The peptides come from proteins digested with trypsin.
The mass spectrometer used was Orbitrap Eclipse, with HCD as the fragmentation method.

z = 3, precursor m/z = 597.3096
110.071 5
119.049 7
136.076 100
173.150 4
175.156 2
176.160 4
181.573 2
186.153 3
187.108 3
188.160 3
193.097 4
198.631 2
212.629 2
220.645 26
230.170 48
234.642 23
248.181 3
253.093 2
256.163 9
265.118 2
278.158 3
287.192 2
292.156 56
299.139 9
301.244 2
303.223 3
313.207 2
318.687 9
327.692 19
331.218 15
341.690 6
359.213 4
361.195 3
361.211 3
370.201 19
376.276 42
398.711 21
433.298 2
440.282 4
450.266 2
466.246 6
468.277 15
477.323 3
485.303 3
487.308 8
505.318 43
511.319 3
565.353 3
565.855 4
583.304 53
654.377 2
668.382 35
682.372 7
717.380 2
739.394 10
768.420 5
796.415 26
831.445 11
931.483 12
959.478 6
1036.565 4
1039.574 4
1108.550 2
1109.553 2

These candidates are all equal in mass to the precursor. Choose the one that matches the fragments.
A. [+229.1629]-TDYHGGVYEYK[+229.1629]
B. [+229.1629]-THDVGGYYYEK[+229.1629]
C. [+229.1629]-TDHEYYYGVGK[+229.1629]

Which one? B, [+229.1629]-THDVGGYYYEK[+229.1629]. The counts of b and y ions that match are 5 for A, 17 for B and 5 for C.

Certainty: 99%
Labelled peaks:
ion	m/z
y1 +K[+229.1629]	376.28
y2 +E	505.32
y3 +Y	668.38
y4 +Y	831.45
y7 +GGY	1108.55
b1 +[+229.1629]-T	331.22
b2 +H	468.28
b2^2	234.64
b3 +D	583.30
b3^2	292.16
b4 +V	682.37
b4^2	341.69
b5 +G	739.39
b5^2	370.20
b6 +G	796.42
b6^2	398.71
b7 +Y	959.48
y2-H2O	487.31
b2-H2O	450.27
b5-H2O^2	361.20
a1	303.22
a2	440.28
a4	654.38
a6	768.42
a7	931.48
internal HD	253.09
immonium H	110.07
immonium Y	136.08
whole tag	230.17
y7 iso1	1109.55